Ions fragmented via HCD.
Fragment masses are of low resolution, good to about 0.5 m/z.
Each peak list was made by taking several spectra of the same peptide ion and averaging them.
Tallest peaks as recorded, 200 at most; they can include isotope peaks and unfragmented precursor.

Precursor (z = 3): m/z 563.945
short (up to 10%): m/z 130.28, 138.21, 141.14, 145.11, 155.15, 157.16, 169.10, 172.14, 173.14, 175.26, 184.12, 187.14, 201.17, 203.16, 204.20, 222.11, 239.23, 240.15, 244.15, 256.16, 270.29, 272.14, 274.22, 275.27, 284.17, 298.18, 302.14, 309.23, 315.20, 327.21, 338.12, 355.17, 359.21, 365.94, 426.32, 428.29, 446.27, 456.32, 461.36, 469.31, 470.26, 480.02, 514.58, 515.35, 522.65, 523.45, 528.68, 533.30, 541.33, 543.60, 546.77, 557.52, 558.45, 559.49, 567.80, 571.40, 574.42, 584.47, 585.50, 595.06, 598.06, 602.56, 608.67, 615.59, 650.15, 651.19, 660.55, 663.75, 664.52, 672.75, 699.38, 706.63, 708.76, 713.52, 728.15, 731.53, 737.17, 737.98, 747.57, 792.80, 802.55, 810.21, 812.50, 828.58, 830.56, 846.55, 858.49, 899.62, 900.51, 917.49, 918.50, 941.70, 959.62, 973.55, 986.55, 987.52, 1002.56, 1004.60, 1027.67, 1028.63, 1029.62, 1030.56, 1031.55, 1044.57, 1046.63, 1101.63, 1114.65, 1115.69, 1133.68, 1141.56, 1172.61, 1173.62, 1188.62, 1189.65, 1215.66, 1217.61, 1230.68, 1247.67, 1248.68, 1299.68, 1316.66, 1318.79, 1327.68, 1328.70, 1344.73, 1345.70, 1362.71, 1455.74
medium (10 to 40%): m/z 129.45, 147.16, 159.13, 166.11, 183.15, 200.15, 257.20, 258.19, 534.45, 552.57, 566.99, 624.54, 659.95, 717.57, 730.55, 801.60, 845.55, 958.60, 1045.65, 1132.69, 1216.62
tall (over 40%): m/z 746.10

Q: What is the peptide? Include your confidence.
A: AQGDADSSLDRLWQK
Posterior probability: 99%

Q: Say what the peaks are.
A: {"147.16": "y1 +K", "275.27": "y2 +Q", "461.36": "y3 +W", "574.42": "y4 +L", "730.55": "y5 +R", "845.55": "y6 +D", "958.60": "y7 +L", "480.02": "y7^2", "1045.65": "y8 +S", "523.45": "y8^2", "1132.69": "y9 +S", "566.99": "y9^2", "1247.67": "y10 +D", "624.54": "y10^2", "1318.79": "y11 +A", "659.95": "y11^2", "717.57": "y12^2 +D", "746.10": "y13^2 +G", "200.15": "b2 +AQ", "257.20": "b3 +G", "258.19": "y2-NH3", "713.52": "y5-NH3", "1028.63": "y8-NH3", "1114.65": "y9-H2O", "1115.69": "y9-NH3", "737.17": "y13-H2O^2", "183.15": "b2-NH3", "239.23": "b3-H2O", "240.15": "b3-NH3", "355.17": "b4-NH3", "172.14": "a2", "159.13": "immonium W", "731.53": "y5 isotope", "846.55": "y6 isotope", "959.62": "y7 isotope", "1029.62": "y8-NH3 isotope", "1046.63": "y8 isotope", "1133.68": "y9 isotope", "1248.68": "y10 isotope"}

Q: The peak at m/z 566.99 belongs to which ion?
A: m/z 566.99 is assigned as y9^2, that is, the last 9 residues (SSLDRLWQK), charge 2+.

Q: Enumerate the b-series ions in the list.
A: b2 and b3.